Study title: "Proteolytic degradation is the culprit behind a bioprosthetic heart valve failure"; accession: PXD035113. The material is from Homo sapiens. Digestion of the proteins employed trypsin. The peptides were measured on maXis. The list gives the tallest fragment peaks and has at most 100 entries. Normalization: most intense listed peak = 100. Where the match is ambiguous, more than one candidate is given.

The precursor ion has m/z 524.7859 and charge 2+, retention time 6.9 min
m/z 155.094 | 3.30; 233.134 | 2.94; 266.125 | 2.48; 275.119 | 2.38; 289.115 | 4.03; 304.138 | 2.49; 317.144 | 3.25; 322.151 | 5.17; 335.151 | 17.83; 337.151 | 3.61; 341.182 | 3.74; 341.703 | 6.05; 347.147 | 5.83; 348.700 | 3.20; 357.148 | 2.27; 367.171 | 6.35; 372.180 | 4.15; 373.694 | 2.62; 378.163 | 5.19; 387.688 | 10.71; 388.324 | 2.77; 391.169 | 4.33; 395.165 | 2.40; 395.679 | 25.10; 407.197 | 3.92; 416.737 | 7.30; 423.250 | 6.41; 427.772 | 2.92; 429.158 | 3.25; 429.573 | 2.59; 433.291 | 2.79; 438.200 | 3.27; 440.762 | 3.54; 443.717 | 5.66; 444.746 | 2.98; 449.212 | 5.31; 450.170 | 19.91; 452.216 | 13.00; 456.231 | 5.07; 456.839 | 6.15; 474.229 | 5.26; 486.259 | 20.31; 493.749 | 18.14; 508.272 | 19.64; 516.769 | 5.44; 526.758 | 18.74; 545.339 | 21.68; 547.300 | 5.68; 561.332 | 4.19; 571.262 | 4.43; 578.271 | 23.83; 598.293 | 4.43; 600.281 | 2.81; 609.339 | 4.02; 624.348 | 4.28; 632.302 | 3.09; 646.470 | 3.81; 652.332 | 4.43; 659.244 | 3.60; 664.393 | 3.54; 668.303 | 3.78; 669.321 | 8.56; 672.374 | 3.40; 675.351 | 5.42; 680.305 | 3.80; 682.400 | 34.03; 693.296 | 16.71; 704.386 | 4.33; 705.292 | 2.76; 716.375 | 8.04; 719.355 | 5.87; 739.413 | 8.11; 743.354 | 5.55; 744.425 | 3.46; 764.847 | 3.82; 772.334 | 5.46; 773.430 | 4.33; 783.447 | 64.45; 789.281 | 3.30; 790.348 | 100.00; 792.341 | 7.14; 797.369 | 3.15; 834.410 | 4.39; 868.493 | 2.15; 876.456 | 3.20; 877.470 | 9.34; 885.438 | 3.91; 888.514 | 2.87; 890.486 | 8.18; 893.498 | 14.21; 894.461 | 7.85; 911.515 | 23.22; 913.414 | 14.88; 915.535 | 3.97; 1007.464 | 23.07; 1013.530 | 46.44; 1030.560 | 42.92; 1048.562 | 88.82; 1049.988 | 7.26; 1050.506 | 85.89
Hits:
- HQTHGSLLR [0.95]
Formula: C44H73N17O13
Precursor error: -0.1 ppm
Cleavages seen: 3 of 8
Species: Homo sapiens
Measured neutral mass: 1047.557 Da
Stretches of unproven order: H1-Q2, G5-R9
Peaks accounted for: 266.125 is b2; 341.703 is y6++; 367.171 is b3; 372.180 is b7-H2O++; 545.339 is y5; 664.393 is y6-H2O; 682.400 is y6; 743.354 is b7-H2O; 783.447 is y7; 893.498 is y8-H2O; 1048.562 is precursor